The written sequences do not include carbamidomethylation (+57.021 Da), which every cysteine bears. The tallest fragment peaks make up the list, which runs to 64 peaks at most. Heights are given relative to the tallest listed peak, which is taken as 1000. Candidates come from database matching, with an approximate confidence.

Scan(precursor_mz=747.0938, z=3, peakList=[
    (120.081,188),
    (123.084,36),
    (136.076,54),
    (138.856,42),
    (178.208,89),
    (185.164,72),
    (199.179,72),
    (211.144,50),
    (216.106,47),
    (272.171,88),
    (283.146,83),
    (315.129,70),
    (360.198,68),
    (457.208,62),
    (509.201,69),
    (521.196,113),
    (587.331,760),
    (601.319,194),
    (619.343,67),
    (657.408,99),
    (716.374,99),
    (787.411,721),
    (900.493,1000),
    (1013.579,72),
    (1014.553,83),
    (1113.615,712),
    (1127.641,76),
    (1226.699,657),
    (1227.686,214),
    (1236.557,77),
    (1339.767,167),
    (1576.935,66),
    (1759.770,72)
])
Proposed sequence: WKDWLLASLLLGAVVGGWAAL [60%]; alternatively anything else [40%]
Measured neutral mass: 2238.260 Da
Annotation: y10 900.493 | y11 1013.579 | b9 1113.615 | b10 1226.699 | b11 1339.767

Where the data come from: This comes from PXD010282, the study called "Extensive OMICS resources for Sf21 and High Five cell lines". Species listed for the study: Spodoptera frugiperda and Trichoplusia ni. Recorded for this sample: strain: High Five; material: cells; extract: tryptic peptides, high pH reversed-phase prefractionated; method: MaxQuant Andromeda peak list, HCD FTMS. The enzyme used for digestion was trypsin. Fragment m/z values are singly charged equivalents where a charge could be assigned, and as recorded otherwise.